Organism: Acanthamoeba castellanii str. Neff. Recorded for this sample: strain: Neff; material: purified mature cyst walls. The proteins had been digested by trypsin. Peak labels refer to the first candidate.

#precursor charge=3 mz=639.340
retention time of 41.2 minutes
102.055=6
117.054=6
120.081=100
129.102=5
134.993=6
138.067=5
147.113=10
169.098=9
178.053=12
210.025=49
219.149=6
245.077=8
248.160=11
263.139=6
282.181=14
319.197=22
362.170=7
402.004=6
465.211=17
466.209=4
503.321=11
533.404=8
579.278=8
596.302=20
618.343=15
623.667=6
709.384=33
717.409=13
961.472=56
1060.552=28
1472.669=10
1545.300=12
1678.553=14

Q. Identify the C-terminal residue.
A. Lysine, K.

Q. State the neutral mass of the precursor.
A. A neutral mass of 1914.998 Da follows from (m/z − 1.00728) × 3.

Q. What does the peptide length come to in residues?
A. 18 residues.

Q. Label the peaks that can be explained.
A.
102.055	a1
120.081	immonium F
129.102	y1-18
147.113	y1
169.098	internal AP
245.077	internal DE
248.160	y2
282.181	internal PAI
319.197	y3
362.170	internal FVD
465.211	b5-18
503.321	y5
579.278	b6-17
596.302	b6
618.343	y6
709.384	b7
717.409	y7
961.472	y9
1060.552	y10

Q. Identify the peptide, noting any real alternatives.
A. {"ENAPAIIFVDEVDAIATK": 0.99}

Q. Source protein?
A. 26S protease regulatory subunit 6B family protein (ACA1_184160, L8H8H4), residues 251 to 268.

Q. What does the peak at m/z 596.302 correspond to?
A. It is b6 at m/z 596.302: the first 6 residues (ENAPAI), charge 1+.

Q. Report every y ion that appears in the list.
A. y1, y2, y3, y5, y6, y7, y9 and y10.